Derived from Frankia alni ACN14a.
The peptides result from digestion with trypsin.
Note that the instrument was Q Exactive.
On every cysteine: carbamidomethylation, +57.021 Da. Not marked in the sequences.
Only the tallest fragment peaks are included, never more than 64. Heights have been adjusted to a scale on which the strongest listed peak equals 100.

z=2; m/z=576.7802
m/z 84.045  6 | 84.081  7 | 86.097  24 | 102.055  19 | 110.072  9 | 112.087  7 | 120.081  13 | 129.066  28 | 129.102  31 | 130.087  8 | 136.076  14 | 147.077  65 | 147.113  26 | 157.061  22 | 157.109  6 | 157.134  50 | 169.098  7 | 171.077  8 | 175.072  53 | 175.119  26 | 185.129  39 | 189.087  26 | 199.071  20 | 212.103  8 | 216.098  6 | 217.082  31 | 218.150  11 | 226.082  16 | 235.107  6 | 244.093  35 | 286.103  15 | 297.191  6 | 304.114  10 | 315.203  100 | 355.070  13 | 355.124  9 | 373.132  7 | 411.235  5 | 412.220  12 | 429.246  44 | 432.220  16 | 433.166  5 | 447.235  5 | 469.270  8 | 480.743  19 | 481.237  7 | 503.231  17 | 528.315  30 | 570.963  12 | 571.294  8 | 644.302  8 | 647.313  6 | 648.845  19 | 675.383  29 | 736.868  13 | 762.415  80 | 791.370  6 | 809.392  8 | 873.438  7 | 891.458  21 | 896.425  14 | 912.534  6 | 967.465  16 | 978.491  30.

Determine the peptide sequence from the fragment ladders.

The neutral mass is 1151.546 Da for the 2+ precursor at m/z 576.7802.

y ladder, read from the C-terminal end, beginning with water plus a proton (19.018):
y1 147.113: +128.095 = K
y2 218.150: +71.037 = A
y3 315.203: +97.053 = P
y4 429.246: +114.043 = N
y5 528.315: +99.069 = V
y6 675.383: +147.068 = F
y7 762.415: +87.032 = S
y8 891.458: +129.043 = E
y9 978.491: +87.033 = S
What is left from the last y ion to MH+: 174.06 = perhaps S + S

These singly charged ions give only part of the sequence: [174.06 Da]SESFVNPAK.

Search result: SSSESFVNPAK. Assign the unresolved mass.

SS accounts for the 174.06 gap (calc. 174.064).
Total: 1151.546 Da calculated, 1151.546 Da from the precursor.

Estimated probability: 0.99
Annotation:
| m/z | ion |
|---|---|
| 84.045 | imm E-H2O |
| 84.081 | imm K-NH3 |
| 102.055 | imm E |
| 120.081 | imm F |
| 129.102 | y(1)-H2O |
| 130.087 | y(1)-NH3 |
| 147.077 | a(2) |
| 147.113 | y(1) |
| 157.061 | b(2)-H2O |
| 169.098 | internal PA |
| 175.072 | b(2) |
| 189.087 | internal SE-CO |
| 199.071 | internal SE-H2O |
| 212.103 | internal NP |
| 217.082 | internal SE |
| 218.150 | y(2) |
| 235.107 | internal SF |
| 244.093 | b(3)-H2O |
| 286.103 | internal SSE-H2O |
| 297.191 | y(3)-H2O |
| 304.114 | internal SSE |
| 315.203 | y(3) |
| 373.132 | b(4)-H2O |
| 411.235 | y(4)-H2O |
| 412.220 | y(4)-NH3 |
| 429.246 | y(4) |
| 480.743 | y(9)-H2O++ |
| 481.237 | y(9)-NH3++ |
| 528.315 | y(5) |
| 675.383 | y(6) |
| 762.415 | y(7) |
| 891.458 | y(8) |
| 978.491 | y(9) |